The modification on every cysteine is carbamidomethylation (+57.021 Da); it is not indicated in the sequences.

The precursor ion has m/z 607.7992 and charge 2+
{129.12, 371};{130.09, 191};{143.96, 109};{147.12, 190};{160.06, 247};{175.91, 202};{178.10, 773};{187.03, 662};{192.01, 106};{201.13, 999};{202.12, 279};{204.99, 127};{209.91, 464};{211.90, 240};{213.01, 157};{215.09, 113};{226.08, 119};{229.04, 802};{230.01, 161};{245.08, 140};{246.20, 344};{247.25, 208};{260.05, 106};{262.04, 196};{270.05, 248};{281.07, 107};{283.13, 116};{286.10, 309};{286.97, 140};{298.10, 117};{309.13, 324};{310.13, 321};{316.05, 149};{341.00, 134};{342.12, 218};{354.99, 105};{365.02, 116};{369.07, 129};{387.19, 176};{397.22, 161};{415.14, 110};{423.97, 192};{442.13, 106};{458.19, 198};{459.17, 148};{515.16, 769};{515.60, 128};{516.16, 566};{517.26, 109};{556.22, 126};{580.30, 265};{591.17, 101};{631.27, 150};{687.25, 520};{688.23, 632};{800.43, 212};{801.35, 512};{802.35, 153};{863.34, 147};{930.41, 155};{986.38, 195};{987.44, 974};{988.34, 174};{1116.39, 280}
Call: VEGELGDGPDVK
P(correct): 99%
Molecular formula: C51H83N13O21 | Monoisotopic mass: 1213.5826 Da | Precursor error: +1.0 ppm | Bond coverage: 8 of 11 | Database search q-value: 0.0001 | Order not shown by the fragments: V1-E2, G6-D7, P9-D10
Assigned peaks:
{129.12, 371} <y1-H2O>;{130.09, 191} <?>;{143.96, 109} <?>;{147.12, 190} <y1>;{160.06, 247} <?>;{175.91, 202} <?>;{178.10, 773} <?>;{187.03, 662} <?>;{192.01, 106} <?>;{201.13, 999} <a2>;{202.12, 279} <?>;{204.99, 127} <?>;{209.91, 464} <?>;{211.90, 240} <?>;{213.01, 157} <?>;{215.09, 113} <?>;{226.08, 119} <?>;{229.04, 802} <b2>;{230.01, 161} <?>;{245.08, 140} <?>;{246.20, 344} <y2>;{247.25, 208} <?>;{260.05, 106} <?>;{262.04, 196} <?>;{270.05, 248} <?>;{281.07, 107} <?>;{283.13, 116} <?>;{286.10, 309} <b3>;{286.97, 140} <?>;{298.10, 117} <?>;{309.13, 324} <?>;{310.13, 321} <?>;{316.05, 149} <?>;{341.00, 134} <?>;{342.12, 218} <?>;{354.99, 105} <?>;{365.02, 116} <?>;{369.07, 129} <?>;{387.19, 176} <a4>;{397.22, 161} <b4-H2O>;{415.14, 110} <b4>;{423.97, 192} <?>;{442.13, 106} <?>;{458.19, 198} <y4>;{459.17, 148} <?>;{515.16, 769} <y5>;{515.60, 128} <?>;{516.16, 566} <?>;{517.26, 109} <?>;{556.22, 126} <?>;{580.30, 265} <?>;{591.17, 101} <?>;{631.27, 150} <?>;{687.25, 520} <y7>;{688.23, 632} <?>;{800.43, 212} <y8>;{801.35, 512} <?>;{802.35, 153} <?>;{863.34, 147} <?>;{930.41, 155} <?>;{986.38, 195} <y10>;{987.44, 974} <?>;{988.34, 174} <?>;{1116.39, 280} <?>

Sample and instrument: Protein digestion was performed with trypsin. Fragmentation was carried out by HCD. The fragment scans are low resolution (about ±0.5 m/z).